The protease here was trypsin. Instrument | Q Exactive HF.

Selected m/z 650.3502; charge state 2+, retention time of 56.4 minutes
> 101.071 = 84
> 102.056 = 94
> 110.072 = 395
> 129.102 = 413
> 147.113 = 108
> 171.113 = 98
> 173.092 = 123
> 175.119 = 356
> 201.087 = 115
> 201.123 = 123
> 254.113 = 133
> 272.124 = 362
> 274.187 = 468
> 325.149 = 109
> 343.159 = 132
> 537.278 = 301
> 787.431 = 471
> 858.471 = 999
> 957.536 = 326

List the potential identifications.
EAAAVAGVELDVR (prob. 0.99)

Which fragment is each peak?
a1 (102.056), int. AV (171.113), a2 (173.092), y1 (175.119), b2 (201.087), b3-H2O (254.113), b3 (272.124), y2 (274.187), b4-H2O (325.149), b4 (343.159), y7 (787.431), y8 (858.471), y9 (957.536)

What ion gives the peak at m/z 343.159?
Identity of m/z 343.159: b4 - the first 4 residues (EAAA), charge 1+.

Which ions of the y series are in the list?
y1, y2, y7, y8 and y9.

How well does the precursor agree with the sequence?
Against the calculated m/z of 650.3488, the error is +2.2 ppm.

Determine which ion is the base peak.
m/z 858.471 is due to y8, that is, the last 8 residues (AGVELDVR), charge 1+.